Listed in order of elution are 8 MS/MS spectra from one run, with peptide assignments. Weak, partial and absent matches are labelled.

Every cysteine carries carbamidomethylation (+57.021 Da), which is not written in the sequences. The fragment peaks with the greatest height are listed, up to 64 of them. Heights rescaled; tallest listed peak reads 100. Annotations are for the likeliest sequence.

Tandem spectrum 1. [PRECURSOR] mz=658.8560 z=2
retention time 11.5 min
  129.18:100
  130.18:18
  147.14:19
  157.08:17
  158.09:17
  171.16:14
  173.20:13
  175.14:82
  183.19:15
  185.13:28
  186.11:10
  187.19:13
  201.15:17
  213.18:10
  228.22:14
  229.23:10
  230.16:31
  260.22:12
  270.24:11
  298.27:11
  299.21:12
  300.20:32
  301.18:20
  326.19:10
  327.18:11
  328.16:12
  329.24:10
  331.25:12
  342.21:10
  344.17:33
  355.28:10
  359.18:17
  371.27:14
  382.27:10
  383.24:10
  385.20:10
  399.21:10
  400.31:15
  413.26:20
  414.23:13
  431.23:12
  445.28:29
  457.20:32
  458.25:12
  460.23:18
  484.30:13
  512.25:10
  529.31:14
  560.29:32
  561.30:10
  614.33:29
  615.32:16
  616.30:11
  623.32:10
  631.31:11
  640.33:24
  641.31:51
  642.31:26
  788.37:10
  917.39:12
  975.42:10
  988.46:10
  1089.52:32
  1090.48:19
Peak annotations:
- y1, 147.14
- y2, 260.22
- y3, 331.25
- y4, 445.28
- y5, 560.29
- y7, 788.37
- y8, 917.39
- y9, 988.46
- y10, 1089.52
- b2, 228.22
- b4, 400.31
- b5, 529.31
- y1-18, 129.18
- b4-18, 382.27
- b5-17, 512.25
- b6-18, 640.33
- y5 13C, 561.30
- y10 13C, 1090.48
Proposed peptide: KVTAEEVN(deam)NALK (prob. 0.85); alternatively KVTAEEVNN(deam)ALK (prob. 0.15)
Formula: C56H97N15O21; Stretches of unproven order: K1-V2, E6-V7

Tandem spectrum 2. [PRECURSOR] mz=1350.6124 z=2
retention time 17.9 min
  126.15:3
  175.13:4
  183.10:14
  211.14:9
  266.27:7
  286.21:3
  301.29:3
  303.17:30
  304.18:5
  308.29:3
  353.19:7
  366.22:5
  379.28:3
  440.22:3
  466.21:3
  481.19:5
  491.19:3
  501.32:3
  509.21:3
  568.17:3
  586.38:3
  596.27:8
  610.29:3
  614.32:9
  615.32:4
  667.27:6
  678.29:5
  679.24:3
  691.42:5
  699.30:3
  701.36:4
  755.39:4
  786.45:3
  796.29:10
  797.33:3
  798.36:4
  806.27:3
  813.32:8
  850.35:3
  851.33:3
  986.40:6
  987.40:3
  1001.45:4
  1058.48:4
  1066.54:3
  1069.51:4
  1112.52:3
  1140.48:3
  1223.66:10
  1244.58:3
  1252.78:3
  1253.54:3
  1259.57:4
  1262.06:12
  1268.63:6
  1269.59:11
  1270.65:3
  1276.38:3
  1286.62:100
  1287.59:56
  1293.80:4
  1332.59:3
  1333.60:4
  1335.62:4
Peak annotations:
- y1, 175.13
- y2, 303.17
- y5, 678.29
- y7, 850.35
- b2, 211.14
- b3, 308.29
- b4, 379.28
- b5, 466.21
- b11, 986.40
- y2-17, 286.21
- a2, 183.10
- y15-18^2+ or y15-17^2+, 813.32
- b11 13C, 987.40
Proposed peptide: LPPASSSTTSGASNTSSTSQGDIM(ox)DQR isolated at M+1 (prob. 0.85); alternatively LPPASSSTTSGASN(deam)TSSTSQGDIM(ox)DQR (prob. 0.05)
Formula: C105H175N33O48S; Stretches of unproven order: L1-P2, S6-G11, A12-Q20, G21-D22, I23-D25

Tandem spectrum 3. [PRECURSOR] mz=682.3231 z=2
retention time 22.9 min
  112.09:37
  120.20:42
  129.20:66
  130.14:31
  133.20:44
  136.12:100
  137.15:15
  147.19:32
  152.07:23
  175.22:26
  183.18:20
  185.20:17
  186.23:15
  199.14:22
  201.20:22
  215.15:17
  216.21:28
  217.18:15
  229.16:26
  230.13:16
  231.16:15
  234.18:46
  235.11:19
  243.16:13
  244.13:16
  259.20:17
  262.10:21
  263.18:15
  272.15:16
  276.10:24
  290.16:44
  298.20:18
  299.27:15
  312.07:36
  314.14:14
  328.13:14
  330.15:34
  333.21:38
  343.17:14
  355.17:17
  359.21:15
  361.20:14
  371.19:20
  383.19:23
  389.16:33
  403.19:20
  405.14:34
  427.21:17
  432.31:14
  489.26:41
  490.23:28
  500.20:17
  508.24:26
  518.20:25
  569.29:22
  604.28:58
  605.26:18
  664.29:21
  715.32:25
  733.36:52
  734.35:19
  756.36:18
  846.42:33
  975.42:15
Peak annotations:
- y1, 147.19
- y2, 234.18
- y3, 333.21
- y4, 432.31
- y5, 489.26
- y6, 604.28
- y7, 733.36
- y8, 846.42
- y9, 975.42
- b2, 229.16
- b3, 389.16
- b4, 518.20
- y1-18, 129.20
- y7-18, 715.32
- b3-18, 371.19
- b4-18, 500.20
- a2, 201.20
- a3, 361.20
- y6 13C, 605.26
- y7 13C, 734.35
Proposed peptide: IDCEIEN(deam)GVVSK (prob. 0.98)
Formula: C56H94N14O23S; Stretches of unproven order: I1-D2

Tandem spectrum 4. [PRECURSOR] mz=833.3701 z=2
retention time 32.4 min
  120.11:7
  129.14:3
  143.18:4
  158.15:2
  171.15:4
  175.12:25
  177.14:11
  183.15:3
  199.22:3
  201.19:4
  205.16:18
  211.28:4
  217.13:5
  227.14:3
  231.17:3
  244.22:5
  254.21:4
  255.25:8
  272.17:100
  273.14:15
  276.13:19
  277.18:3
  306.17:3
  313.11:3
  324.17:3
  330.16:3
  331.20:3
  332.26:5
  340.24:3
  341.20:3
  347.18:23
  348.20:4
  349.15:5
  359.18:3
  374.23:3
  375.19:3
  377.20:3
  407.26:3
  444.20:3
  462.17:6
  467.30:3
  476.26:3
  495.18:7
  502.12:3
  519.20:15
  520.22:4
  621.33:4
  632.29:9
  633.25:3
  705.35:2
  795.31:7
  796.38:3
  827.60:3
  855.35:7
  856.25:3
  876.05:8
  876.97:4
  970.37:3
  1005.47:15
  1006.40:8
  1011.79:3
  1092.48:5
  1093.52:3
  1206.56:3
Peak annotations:
- y1, 175.12
- y3, 347.18
- y4, 462.17
- y5, 519.20
- y6, 632.29
- y7, 795.31
- y9, 1005.47
- y10, 1092.48
- y11, 1206.56
- b2, 217.13
- y1-17, 158.15
- y2-18, 272.17
- y3-17, 330.16
- y4-18, 444.20
- y5-17, 502.12
- y5 13C, 520.22
- y7 13C, 796.38
- y10 13C, 1093.52
Proposed peptide: TDDQNSPLYIGN(deam)GDR (prob. 0.98)
Formula: C68H104N20O29; Stretches of unproven order: T1-D2, D3-Q4, P7-L8, G13-D14

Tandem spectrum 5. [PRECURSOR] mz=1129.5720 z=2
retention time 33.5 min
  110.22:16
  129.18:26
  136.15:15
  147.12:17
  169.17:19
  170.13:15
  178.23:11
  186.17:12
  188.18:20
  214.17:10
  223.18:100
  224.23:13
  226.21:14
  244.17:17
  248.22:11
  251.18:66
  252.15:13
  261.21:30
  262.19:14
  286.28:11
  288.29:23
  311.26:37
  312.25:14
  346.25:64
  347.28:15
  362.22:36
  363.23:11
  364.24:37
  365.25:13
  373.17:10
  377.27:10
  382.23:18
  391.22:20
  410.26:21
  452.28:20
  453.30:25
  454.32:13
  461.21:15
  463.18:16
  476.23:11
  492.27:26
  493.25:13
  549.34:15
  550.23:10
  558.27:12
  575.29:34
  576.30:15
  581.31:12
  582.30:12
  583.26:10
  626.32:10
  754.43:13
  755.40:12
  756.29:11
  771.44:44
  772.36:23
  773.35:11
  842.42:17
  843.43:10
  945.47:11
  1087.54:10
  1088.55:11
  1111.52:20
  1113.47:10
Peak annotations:
- y1, 147.12
- y2, 261.21
- y3, 362.22
- y4, 461.21
- y5, 575.29
- y7, 771.44
- y8, 842.42
- y11, 1087.54
- b2, 251.18
- b3, 364.24
- b4, 492.27
- b5, 549.34
- y1-18, 129.18
- y2-17, 244.17
- y5-17, 558.27
- y7-17, 754.43
- b3-18, 346.25
- a2, 223.18
- immonium Y, 136.15
- y3 13C, 363.23
- b3 13C, 365.25
- y5 13C, 576.30
- y7 13C, 772.36
- y8 13C, 843.43
Proposed peptide: HIIQGPM(ox)YDVSGTAPVNVTNK isolated at M+1 (prob. 0.98)
Formula: C98H157N27O32S; Stretches of unproven order: H1-I2, P6-V10, S11-T13, P15-V16

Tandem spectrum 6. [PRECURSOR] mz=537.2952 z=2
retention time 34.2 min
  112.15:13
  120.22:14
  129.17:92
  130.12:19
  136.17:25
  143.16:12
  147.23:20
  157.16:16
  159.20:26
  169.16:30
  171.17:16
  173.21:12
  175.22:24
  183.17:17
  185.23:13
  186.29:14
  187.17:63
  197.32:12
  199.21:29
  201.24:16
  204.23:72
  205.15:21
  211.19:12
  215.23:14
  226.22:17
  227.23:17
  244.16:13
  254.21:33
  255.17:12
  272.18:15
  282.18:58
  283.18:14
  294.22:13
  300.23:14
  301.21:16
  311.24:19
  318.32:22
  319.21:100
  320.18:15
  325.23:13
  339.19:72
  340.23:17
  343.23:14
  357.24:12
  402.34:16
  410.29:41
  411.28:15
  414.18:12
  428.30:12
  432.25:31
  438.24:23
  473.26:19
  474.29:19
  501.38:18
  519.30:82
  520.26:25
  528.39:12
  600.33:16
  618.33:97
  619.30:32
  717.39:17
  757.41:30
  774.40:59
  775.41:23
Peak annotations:
- y1, 147.23
- y2, 204.23
- y3, 319.21
- y4, 432.25
- y5, 519.30
- y6, 618.33
- y7, 717.39
- y8, 774.40
- b2, 187.17
- b3, 300.23
- b4, 357.24
- y1-18, 129.17
- y4-18, 414.18
- b2-18, 169.16
- b3-18, 282.18
- b4-18, 339.19
- b5-18, 438.24
- a2, 159.20
- a3, 272.18
- parent-18^2+, 528.39
- y5 13C, 520.26
- y6 13C, 619.30
- y8 13C, 775.41
Proposed peptide: EGLGVVSLN(deam)GK (prob. 0.98)
Formula: C46H80N12O17; Stretches of unproven order: E1-G2

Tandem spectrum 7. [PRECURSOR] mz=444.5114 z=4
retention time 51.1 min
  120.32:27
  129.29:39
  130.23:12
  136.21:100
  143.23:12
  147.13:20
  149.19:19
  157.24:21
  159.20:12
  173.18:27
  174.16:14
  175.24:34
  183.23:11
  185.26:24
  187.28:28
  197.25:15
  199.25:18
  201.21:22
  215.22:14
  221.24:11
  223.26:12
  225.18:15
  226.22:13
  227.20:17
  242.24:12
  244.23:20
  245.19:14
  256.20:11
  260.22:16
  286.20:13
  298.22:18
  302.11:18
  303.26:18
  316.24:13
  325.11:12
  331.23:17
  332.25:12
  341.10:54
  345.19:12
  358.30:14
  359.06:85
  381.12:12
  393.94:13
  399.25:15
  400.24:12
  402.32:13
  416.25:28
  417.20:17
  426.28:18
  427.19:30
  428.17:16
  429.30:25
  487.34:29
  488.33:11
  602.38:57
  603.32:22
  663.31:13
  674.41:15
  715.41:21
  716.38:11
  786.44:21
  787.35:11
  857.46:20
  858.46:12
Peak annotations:
- y1, 175.24
- y3, 416.25
- y4, 487.34
- y5, 602.38
- y6, 715.41
- y6^2+, 358.30
- y7, 786.44
- y8, 857.46
- y8^2+, 429.30
- y2-17, 286.20
- y3-17, 399.25
- a6, 663.31
- immonium Y, 136.21
- y4 13C, 488.33
- y5 13C, 603.32
- y6 13C, 716.38
- y8 13C, 858.46
Proposed peptide: YGDKVQLLAAIDALKR isolated at M+1 (prob. 0.99)
Formula: C80H136N22O23; Stretches of unproven order: Y1-L8, L14-K15

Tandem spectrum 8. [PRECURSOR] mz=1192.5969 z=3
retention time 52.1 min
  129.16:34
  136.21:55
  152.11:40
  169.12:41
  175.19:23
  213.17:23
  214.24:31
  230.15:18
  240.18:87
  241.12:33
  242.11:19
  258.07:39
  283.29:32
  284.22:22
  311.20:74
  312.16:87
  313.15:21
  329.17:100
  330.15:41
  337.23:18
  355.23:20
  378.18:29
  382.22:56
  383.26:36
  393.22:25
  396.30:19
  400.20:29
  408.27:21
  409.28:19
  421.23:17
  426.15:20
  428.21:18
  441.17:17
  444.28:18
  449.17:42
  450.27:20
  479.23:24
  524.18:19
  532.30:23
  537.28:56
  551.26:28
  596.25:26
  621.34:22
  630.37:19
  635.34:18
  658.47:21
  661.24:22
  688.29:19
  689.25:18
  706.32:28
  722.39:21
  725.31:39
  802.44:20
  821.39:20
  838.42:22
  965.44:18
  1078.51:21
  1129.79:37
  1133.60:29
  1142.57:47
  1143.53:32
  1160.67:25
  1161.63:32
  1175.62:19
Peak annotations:
- y3, 393.22
- y5, 621.34
- y6, 722.39
- y7, 821.39
- b2, 258.07
- b3, 329.17
- b4, 400.20
- b25^2+, 1142.57
- y1-18, 129.16
- y10-18, 1160.67
- b4-18, 382.22
- b5-18, 479.23
- b6-17, 551.26
- a2, 230.15
- y5^2+ or b3-18, 311.20
Proposed peptide: QEAAPAAAPAPAAGVKEVN(deam)VPDIGGDEVEVTEVM(ox)VK (prob. 0.40); alternatively QEAAPAAAPAPAAGVKEVNVPDIGGDEVEVTEVM(ox)VK isolated at M+1 (prob. 0.15)

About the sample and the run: Taxon: Escherichia coli. Overnight Mueller-Hinton II broth cultures pelleted; lysis in deoxycholate buffer with heat and sonication, reduction, alkylation, acetone precipitation, trypsin digestion; nano-LC C18 90-min gradient, Orbitrap Fusion Lumos DDA, HCD with ion trap MS/MS. Sample conditions: material: cell pellet; medium: Mueller-Hinton II broth; time: overnight culture. The digesting enzyme was trypsin. Fragment spectra were generated by HCD and measured on Orbitrap Fusion Lumos. Fragments were measured at unit resolution, so match them within 0.5 m/z.